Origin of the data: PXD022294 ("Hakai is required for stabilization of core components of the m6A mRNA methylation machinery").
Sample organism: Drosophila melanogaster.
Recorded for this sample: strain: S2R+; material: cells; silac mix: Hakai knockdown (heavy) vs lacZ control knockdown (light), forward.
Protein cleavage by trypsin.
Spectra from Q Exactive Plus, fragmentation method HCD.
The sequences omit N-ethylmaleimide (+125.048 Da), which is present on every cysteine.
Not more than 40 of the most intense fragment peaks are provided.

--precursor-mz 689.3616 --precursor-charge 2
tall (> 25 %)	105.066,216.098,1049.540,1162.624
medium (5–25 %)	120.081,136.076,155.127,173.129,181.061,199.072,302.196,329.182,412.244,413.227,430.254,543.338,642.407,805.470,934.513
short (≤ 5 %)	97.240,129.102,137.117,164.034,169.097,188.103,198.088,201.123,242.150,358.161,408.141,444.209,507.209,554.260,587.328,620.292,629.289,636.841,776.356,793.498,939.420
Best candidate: SQLDEYVLQFK[Label:13C(6)15N(2)]
Probability: 99%
Modifications: a heavy SILAC label on K11 | Molecular formula: C57[13C]6H96N12[15N]2O20 | Calculated mass: 1376.7067 Da | Explained intensity: 78% | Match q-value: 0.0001 | Protein's organism: Drosophila melanogaster | Precursor neutral mass: 1376.709 Da
Fragment ions: [(216.10, "b2"), (1162.62, "y9"), (1049.54, "y8"), (543.34, "y4"), (805.47, "y6"), (302.20, "y2"), (934.51, "y7"), (199.07, "b2-NH3"), (642.41, "y5"), (430.25, "y3"), (329.18, "b3"), (120.08, "imm F"), (155.13, "y1"), (136.08, "imm Y"), (413.23, "y3-NH3"), (412.24, "y3-H2O"), (137.12, "y1-H2O"), (188.10, "a2"), (507.21, "internal-DEYV"), (636.84, "y10-H2O^2+"), (444.21, "b4"), (198.09, "b2-H2O"), (358.16, "internal-LDE"), (408.14, "internal-DEY"), (242.15, "internal-QL")]